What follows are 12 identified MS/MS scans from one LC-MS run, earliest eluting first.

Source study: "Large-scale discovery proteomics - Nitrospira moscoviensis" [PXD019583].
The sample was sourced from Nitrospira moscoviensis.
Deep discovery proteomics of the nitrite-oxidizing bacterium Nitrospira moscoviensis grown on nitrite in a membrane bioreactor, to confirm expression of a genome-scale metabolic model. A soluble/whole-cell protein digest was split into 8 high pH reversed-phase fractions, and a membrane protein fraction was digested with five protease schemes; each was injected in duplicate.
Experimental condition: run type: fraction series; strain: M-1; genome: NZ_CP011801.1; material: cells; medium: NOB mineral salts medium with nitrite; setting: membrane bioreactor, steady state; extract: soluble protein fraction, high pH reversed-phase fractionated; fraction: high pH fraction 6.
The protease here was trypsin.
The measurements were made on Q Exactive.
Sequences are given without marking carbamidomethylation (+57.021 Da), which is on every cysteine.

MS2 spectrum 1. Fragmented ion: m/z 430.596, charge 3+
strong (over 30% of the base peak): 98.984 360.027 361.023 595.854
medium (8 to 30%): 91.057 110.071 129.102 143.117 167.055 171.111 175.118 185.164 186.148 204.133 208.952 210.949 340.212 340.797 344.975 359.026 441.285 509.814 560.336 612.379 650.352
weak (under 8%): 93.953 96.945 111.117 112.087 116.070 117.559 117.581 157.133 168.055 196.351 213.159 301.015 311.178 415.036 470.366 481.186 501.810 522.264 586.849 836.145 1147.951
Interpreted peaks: immonium H = 110.071, immonium R-NH3 = 112.087, a2 = 143.117, b2 = 171.111, y1 = 175.118, y8(3+) = 340.212, y7(2+) = 441.285, y8(2+) = 509.814, y9(2+) = 560.336, y10-H2O(2+) = 586.849, y10(2+) = 595.854, y5 = 612.379
Proposed peptide: VATHIRPIVQR (99%)
Monoisotopic mass: 1288.7728 Da
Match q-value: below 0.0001

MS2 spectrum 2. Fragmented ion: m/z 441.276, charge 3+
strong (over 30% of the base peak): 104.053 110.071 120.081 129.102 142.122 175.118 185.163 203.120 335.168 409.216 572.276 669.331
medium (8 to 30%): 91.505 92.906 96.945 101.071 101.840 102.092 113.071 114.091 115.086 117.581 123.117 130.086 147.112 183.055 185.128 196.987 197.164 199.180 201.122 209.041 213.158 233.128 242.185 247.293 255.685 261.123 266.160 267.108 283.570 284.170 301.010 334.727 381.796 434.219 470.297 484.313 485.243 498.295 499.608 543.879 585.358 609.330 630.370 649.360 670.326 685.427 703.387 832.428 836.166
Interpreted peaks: immonium Q = 101.071, immonium H = 110.071, y1-H2O = 129.102, y1-NH3 = 130.086, y1 = 147.112, b2 = 242.185, y2-H2O = 266.160, y2 = 284.170, b4 = 470.297, y5-NH3 = 609.330
Proposed peptide: LKEVLIQTLHK (99%)
Monoisotopic mass: 1320.8129 Da
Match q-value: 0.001

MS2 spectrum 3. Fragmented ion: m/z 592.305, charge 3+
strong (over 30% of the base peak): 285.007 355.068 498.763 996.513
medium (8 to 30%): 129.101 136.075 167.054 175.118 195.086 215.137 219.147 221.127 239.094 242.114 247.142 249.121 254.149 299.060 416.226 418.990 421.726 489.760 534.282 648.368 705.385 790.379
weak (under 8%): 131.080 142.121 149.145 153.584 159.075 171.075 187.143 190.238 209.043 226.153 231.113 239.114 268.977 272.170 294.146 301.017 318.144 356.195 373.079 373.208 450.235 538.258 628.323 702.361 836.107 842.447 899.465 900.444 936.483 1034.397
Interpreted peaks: a2 = 131.080, b2 = 159.075, y1 = 175.118, b3-H2O = 254.149, b4 = 373.208, y8(2+) = 421.726, y9(2+) = 450.235, y10-H2O(2+) = 489.760, y10(2+) = 498.763, y11(2+) = 534.282, y13(2+) = 628.323, y6 = 648.368, y7 = 705.385, y8 = 842.447, y9 = 899.465, y10 = 996.513
Proposed peptide: GTLTFTSAPGHGTTVTAR (99%)
Monoisotopic mass: 1773.9010 Da
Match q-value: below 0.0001

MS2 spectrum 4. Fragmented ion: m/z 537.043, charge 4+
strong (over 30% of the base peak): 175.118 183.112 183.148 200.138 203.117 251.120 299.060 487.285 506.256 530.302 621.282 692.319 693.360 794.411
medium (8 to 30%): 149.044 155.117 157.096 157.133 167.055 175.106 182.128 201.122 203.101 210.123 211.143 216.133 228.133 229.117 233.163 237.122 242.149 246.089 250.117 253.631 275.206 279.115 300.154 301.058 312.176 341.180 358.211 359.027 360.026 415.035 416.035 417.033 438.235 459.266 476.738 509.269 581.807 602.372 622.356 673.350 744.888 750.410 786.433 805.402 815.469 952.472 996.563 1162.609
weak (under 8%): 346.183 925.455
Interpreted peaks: y1 = 175.118, a2 = 200.138, b2-H2O = 210.123, b2 = 228.133, y4(2+) = 253.631, VEA internal = 300.154, y2 = 312.176, PLF internal = 358.211, b4-H2O = 438.235, y8(2+) = 476.738, y4 = 506.256, b5-H2O = 509.269, y10(2+) = 581.807, y5 = 621.282, b6-H2O = 622.356, y6 = 692.319, y13-NH3(2+) = 744.888, b7-H2O = 750.410, y7 = 805.402, y8 = 952.472, y10 = 1162.609
Proposed peptide: QVVEALQSKPLFIADGHHR (99%)
Monoisotopic mass: 2144.1491 Da
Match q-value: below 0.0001

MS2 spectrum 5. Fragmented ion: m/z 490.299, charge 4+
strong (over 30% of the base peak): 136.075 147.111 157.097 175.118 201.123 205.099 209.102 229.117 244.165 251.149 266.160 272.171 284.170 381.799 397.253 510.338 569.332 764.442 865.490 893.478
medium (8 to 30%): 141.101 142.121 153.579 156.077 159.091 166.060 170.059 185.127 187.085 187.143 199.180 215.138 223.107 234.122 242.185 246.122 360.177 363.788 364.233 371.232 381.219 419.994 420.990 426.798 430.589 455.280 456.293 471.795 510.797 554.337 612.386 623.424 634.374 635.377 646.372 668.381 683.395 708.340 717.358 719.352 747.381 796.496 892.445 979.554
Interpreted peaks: y1 = 147.111, a2 = 201.123, b2 = 229.117, y2-H2O = 266.160, y2 = 284.170, ILH internal = 364.233, y3 = 397.253, y4 = 510.338, b10(2+) = 569.332, y5 = 623.424, b12(2+) = 668.381
Proposed peptide: VEIKETIRPAPTLILHK (90%)
Monoisotopic mass: 1957.1724 Da
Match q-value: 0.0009

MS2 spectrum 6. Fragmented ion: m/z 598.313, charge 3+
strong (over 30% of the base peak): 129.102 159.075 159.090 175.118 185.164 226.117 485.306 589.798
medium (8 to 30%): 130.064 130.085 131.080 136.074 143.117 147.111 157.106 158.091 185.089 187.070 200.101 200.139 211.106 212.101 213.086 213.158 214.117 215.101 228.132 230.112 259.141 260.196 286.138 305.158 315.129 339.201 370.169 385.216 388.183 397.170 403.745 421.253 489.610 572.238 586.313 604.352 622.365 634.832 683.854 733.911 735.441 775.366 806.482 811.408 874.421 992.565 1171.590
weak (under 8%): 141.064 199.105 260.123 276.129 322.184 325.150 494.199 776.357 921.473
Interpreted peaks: y1-H2O = 129.102, y1-NH3 = 130.085, a2 = 131.080, b2-H2O = 141.064, y1 = 147.111, b2 = 159.075, immonium W = 159.090, b3 = 260.123, y2 = 260.196, VDA internal = 286.138, DAQ internal = 315.129, AIH internal = 322.184, PQL internal = 339.201, b4-H2O = 370.169, b4 = 388.183, y7(2+) = 403.745, y4 = 485.306, y5 = 622.365, y6 = 735.441, y7 = 806.482, y8 = 992.565
Proposed peptide: TGTQVDAQWAIHPQLK (99%)
Monoisotopic mass: 1791.9268 Da
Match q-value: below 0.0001

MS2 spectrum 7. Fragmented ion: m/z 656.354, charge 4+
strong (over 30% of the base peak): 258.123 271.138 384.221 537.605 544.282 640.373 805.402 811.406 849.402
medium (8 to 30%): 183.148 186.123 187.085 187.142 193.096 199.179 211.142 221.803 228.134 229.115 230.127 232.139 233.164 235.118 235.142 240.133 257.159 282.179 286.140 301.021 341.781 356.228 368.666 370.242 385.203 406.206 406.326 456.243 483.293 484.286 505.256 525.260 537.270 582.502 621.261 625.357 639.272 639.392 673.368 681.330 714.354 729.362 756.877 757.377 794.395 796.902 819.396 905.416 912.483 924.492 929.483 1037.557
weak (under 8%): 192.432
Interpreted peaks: b2 = 229.115, y7(3+) = 271.138, PLA internal = 282.179, GDI internal = 286.140, b7(2+) = 368.666, y7(2+) = 406.206, b6-H2O = 621.261, y11(2+) = 625.357, b6 = 639.272, y6 = 714.354, y7-NH3 = 794.395, y7 = 811.406, b8 = 849.402, y8 = 924.492, y9 = 1037.557
Proposed peptide: VEHDGTPLPLAAGDIVILPHGHAHR (90%)
Monoisotopic mass: 2621.3827 Da
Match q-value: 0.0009

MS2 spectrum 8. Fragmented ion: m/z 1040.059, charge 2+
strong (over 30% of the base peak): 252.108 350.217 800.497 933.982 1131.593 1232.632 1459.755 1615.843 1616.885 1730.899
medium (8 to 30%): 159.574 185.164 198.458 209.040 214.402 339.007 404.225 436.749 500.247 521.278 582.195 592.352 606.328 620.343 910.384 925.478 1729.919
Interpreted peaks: a2 = 185.164, HN internal = 252.108, b3 = 350.217, y4 = 404.225, b5 = 521.278, a6 = 592.352, b6 = 620.343, y8 = 800.497, y19-NH3(2+) = 925.478, y19(2+) = 933.982, y11 = 1131.593, y12 = 1232.632, y15 = 1459.755, y17 = 1615.843, y18 = 1729.919
Proposed peptide: VIHNGVGGITESDVLLAAASR (90%)
Monoisotopic mass: 2078.1120 Da
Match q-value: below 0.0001

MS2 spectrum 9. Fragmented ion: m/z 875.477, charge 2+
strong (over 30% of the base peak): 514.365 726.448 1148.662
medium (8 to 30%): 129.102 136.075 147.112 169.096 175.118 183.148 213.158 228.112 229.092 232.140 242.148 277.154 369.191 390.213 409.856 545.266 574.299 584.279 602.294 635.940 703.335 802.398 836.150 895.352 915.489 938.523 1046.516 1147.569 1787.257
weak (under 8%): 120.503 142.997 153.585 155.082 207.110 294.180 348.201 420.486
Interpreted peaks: immonium Y = 136.075, y1 = 175.118, b2 = 277.154, HPL internal = 348.201, y4 = 514.365, a5 = 574.299, b5-H2O = 584.279, b5 = 602.294, y6 = 726.448, y8 = 938.523, y10 = 1148.662
Proposed peptide: YLSTHPLPDPDLLIR (90%)
Monoisotopic mass: 1748.9461 Da
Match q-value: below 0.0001

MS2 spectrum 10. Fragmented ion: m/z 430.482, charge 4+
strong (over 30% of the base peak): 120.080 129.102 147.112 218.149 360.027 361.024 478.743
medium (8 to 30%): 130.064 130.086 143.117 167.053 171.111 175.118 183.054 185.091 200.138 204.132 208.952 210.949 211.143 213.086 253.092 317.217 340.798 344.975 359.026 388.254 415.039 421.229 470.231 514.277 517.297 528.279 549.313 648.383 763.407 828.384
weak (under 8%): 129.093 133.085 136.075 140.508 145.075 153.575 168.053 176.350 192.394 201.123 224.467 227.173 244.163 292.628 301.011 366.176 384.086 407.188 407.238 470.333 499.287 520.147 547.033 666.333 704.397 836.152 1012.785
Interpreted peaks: immonium F = 120.080, y1-H2O = 129.102, y1-NH3 = 130.086, immonium Y = 136.075, y1 = 147.112, y2-H2O = 200.138, y2-NH3 = 201.123, y2 = 218.149, y3 = 317.217, LHD internal = 366.176, y4 = 388.254, b3 = 407.188, b7(2+) = 421.229, b8-NH3(2+) = 470.231, b8(2+) = 478.743, y5-H2O = 499.287, y5 = 517.297, b9(2+) = 528.279, b11(2+) = 666.333, b6 = 704.397
Proposed peptide: KYDLALHDVFEAVAK (99%)
Monoisotopic mass: 1717.9039 Da
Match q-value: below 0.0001

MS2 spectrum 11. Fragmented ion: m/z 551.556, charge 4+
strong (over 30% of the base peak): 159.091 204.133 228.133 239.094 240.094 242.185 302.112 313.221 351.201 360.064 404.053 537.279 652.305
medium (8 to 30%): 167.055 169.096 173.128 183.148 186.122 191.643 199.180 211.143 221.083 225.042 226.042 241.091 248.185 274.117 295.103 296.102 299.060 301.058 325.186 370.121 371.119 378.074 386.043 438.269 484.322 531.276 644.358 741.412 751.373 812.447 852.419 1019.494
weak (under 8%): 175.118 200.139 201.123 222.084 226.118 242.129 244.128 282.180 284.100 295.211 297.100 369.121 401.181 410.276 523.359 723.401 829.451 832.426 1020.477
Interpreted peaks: immonium W = 159.091, y2-H2O = 186.122, y2 = 204.133, b2 = 242.185, API internal = 282.180, b3-H2O = 295.211, b3 = 313.221, y3 = 351.201, VDW internal = 401.181, b4 = 410.276, b5 = 523.359, y4 = 537.279, y5 = 652.305, y6 = 751.373, b8 = 812.447, y7 = 852.419, y9-H2O = 1019.494, y9-NH3 = 1020.477
Proposed peptide: IKAPISSDKLIGQTVDWFGK (99%)
Monoisotopic mass: 2202.2049 Da
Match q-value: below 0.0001

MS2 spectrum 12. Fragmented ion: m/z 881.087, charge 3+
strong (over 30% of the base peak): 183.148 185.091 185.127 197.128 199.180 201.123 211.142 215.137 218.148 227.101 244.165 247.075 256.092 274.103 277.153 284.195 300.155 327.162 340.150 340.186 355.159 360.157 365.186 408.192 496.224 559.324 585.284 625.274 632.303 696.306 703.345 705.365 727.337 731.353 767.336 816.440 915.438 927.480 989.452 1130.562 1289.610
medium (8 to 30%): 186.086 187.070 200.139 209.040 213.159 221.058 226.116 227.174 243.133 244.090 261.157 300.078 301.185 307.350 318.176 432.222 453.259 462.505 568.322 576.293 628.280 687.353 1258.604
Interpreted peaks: y2-H2O = 200.139, y2-NH3 = 201.123, y2 = 218.148, b3-H2O = 256.092, b3 = 274.103, GII internal = 284.195, y3-CH4SO = 301.185, y6-NH3(2+) = 340.150, b4-H2O = 355.159, IMD internal = 360.157, y3 = 365.186, y4 = 496.224, y5 = 625.274, y6-CH4SO = 632.303, y6 = 696.306, y7-CH4SO = 703.345, y7 = 767.336, b12 = 1289.610
Proposed peptide: DGTVWTTDKDGIIMDLLAAEMM(ox)AK (85%) / DGTVWTTDKDGIIMDLLAAEM(ox)MAK (5%)
The peaks do not settle the modification site.
Monoisotopic mass: 2640.2485 Da
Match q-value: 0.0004